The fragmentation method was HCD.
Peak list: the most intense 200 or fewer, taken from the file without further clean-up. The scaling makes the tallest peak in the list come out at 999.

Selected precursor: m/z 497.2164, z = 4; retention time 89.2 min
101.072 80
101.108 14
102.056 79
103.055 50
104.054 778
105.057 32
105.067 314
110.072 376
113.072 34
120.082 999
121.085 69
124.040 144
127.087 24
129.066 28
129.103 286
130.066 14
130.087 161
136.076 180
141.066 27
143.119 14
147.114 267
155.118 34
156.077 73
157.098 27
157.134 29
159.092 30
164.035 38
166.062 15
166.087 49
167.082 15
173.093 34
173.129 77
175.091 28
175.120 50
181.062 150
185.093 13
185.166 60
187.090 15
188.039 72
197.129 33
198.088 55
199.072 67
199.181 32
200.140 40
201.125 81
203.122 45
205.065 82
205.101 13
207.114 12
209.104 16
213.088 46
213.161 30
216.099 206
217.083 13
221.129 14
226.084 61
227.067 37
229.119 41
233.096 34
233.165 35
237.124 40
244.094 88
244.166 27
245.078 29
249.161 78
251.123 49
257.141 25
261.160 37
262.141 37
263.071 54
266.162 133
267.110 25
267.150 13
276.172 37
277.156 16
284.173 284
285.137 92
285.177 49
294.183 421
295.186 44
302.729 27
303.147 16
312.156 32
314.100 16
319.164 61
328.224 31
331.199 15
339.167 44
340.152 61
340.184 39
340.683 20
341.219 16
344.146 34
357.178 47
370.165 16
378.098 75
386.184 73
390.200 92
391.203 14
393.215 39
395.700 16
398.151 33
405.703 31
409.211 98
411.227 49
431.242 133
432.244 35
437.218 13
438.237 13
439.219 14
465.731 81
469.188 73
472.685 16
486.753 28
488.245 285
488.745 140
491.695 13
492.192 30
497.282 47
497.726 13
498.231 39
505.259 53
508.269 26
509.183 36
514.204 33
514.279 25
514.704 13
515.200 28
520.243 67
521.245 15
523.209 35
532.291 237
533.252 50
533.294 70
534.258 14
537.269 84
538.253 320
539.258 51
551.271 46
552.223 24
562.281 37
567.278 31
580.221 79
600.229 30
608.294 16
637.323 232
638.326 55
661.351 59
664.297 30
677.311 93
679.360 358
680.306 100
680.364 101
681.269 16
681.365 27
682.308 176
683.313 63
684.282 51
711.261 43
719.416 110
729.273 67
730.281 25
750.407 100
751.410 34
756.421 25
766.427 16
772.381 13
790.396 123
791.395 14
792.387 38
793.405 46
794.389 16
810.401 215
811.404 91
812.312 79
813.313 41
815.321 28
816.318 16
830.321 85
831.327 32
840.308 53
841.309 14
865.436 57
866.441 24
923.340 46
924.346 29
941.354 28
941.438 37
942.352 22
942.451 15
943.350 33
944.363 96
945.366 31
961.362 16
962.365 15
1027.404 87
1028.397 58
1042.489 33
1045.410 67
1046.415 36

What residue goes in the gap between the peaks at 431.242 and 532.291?
The interval measures 101.049 and matches threonine (T), residue mass 101.048.

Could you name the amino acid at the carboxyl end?
It is lysine (K).

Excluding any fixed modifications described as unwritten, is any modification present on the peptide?
No reportable modification.

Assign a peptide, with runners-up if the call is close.
SQMEHAMETMMFTFHK (0.99)

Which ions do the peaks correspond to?
101.072 = immonium Q, 101.108 = immonium K, 102.056 = immonium E, 104.054 = immonium M, 105.057 = immonium M iso1, 110.072 = immonium H, 120.082 = immonium F, 121.085 = immonium F iso1, 129.103 = y1-H2O, 130.087 = y1-NH3, 147.114 = y1, 198.088 = b2-H2O, 199.072 = b2-NH3, 205.101 = int. TM-CO, 209.104 = int. HA, 216.099 = b2, 233.096 = int. TM, 257.141 = int. FH-CO, 266.162 = y2-H2O, 267.110 = int. EH, 267.150 = y2-NH3, 284.173 = y2, 285.137 = int. FH, 285.177 = y2 iso1, 340.184 = y5²⁺, 340.683 = y5²⁺ iso1, 386.184 = int. TFH, 398.151 = int. MEH, 405.703 = y6²⁺, 431.242 = y3, 432.244 = y3 iso1, 469.188 = int. MEHA, 472.685 = b8²⁺, 514.204 = b9-H2O²⁺, 514.279 = y4-H2O, 514.704 = b9-H2O²⁺ iso1, 523.209 = b9²⁺, 532.291 = y4, 533.252 = int. FTFH, 533.294 = y4 iso1, 534.258 = int. FTFH iso1, 580.221 = b10-NH3²⁺, 661.351 = y5-H2O, 679.360 = y5, 680.364 = y5 iso1, 681.365 = y5 iso2, 684.282 = b6, 792.387 = y6-H2O, 810.401 = y6, 811.404 = y6 iso1, 815.321 = b7, 816.318 = b7 iso1, 941.438 = y7, 944.363 = b8, 945.366 = b8 iso1, 1027.404 = b9-H2O, 1042.489 = y8, 1045.410 = b9, 1046.415 = b9 iso1

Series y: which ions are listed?
y1, y2, y3, y4, y5, y6, y7 and y8.